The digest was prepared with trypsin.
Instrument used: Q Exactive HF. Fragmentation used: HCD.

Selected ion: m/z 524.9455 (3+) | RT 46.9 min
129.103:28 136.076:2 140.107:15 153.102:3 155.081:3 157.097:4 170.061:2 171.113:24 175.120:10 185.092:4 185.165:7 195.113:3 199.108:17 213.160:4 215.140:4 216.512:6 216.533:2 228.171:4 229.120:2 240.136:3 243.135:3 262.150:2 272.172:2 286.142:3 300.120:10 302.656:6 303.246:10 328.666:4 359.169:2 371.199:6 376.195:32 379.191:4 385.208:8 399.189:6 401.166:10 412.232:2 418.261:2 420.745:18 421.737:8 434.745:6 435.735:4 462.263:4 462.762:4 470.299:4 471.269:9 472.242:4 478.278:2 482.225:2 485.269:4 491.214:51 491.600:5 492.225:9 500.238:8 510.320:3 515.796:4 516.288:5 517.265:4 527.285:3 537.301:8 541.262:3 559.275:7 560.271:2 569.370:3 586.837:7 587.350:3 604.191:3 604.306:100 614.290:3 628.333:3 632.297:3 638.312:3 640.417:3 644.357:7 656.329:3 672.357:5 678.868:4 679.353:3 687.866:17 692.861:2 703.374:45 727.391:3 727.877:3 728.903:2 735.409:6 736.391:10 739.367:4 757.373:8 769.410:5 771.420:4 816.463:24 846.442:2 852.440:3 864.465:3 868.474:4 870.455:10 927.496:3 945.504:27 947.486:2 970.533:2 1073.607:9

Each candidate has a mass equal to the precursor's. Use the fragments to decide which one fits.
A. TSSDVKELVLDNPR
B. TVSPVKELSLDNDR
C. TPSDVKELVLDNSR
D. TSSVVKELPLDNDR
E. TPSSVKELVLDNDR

Pick C, TPSDVKELVLDNSR. b and y ions matched in the spectrum: 4 for A, 5 for B, 25 for C, 5 for D and 10 for E.

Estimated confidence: near certain
What each peak is:
157.097,int(PS-CO)
171.113,a2+
175.120,y1+
185.092,int(PS)
185.165,int(LV-CO)
199.108,b2+
213.160,int(LV)
215.140,int(EL-CO)
228.171,int(VK)
229.120,int(LD)
243.135,int(EL)
262.150,y2+
286.142,b3+
300.120,int(PSD)
302.656,y5++
359.169,y3-NH3+
376.195,y3+
379.191,b7++
399.189,int(PSDV)
401.166,b4+
435.735,b8++
470.299,int(VKEL)
472.242,a5+
482.225,b5-H2O+
485.269,b9++
491.214,y4+
500.238,b5+
527.285,int(PSDVK)
537.301,y9++
586.837,y10++
604.306,y5+
628.333,b6+
644.357,y11++
656.329,int(PSDVKE)
678.868,y12-H2O++
679.353,y12-NH3++
687.866,y12++
703.374,y6+
727.391,y13-H2O++
727.877,y13-NH3++
736.391,y13++
739.367,b7-H2O+
757.373,b7+
816.463,y7+
852.440,b8-H2O+
870.455,b8+
927.496,y8-H2O+
945.504,y8+
1073.607,y9+